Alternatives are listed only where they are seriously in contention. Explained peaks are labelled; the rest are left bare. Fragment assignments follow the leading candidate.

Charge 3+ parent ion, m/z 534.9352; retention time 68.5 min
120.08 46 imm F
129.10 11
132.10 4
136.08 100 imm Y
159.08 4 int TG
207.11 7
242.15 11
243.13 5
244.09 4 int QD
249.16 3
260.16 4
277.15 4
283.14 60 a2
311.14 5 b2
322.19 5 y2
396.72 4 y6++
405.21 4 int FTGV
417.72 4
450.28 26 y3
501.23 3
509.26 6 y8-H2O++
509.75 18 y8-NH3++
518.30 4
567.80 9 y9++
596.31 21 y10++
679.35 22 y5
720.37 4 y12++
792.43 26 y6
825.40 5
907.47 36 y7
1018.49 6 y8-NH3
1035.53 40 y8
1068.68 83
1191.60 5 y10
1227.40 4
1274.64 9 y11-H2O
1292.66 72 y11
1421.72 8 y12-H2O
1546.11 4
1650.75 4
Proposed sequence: YFTGVQDINDKRF - very high, 99%
Calculated monoisotopic mass: 1601.7838 Da; Precursor mass error: -0.0 ppm; Explained intensity: 77%; Backbone bonds with an ion: 10 of 12; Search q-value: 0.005; Species: Homo sapiens; Observed mass: 1601.784 Da

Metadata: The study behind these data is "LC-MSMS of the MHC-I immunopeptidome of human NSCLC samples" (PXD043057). The analysed material came from Homo sapiens. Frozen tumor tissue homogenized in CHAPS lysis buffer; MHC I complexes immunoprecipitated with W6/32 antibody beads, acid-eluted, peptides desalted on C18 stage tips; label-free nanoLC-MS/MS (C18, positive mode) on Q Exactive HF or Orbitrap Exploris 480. Experimental condition: material: lung tumor tissue; clinical group: non-small cell lung carcinoma; extract: MHC class I immunoprecipitation (W6/32), eluted peptides. No protease digestion was performed before the peptides were measured.